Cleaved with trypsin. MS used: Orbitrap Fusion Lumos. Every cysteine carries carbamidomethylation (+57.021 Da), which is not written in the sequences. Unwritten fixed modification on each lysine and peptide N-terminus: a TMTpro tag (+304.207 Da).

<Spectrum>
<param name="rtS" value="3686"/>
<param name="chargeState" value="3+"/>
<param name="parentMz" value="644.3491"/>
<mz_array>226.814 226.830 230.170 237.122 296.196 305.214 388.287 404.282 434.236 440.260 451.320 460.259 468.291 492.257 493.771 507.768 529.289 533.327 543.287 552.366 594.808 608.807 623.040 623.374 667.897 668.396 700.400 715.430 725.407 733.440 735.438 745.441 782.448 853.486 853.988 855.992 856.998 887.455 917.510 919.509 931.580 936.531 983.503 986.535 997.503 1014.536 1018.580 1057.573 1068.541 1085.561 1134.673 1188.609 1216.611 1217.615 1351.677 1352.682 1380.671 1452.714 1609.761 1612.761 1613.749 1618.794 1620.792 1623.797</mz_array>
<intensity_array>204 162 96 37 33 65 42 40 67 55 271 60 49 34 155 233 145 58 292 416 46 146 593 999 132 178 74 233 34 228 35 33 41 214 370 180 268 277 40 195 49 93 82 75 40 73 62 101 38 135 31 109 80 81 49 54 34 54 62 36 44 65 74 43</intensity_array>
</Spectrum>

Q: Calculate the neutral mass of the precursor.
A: 1930.025 Da [(m/z − 1.00728) × 3].

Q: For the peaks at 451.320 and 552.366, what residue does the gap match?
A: Here the gap is 101.046, a match for threonine (T) with its residue mass of 101.048.

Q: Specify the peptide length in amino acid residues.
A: A total of 11 residues.

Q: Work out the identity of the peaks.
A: 451.320 -> y1, 552.366 -> y2, 715.430 -> y3, 917.510 -> y5, 434.236 -> b5^2+, 1014.536 -> b6, 507.768 -> b6^2+, 1085.561 -> b7, 543.287 -> b7^2+, 1216.611 -> b8, 608.807 -> b8^2+, 1452.714 -> y10-H2O, 997.503 -> b6-NH3, 1068.541 -> b7-NH3, 986.535 -> a6, 1057.573 -> a7, 1188.609 -> a8, 305.214 -> whole tag, 1217.615 -> b8 13C

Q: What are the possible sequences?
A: RGEYGFAMYTK (99%)

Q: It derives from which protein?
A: Carbohydrate kinase, PfkB family (pfkB, Q6MPV6), residues 203 to 213.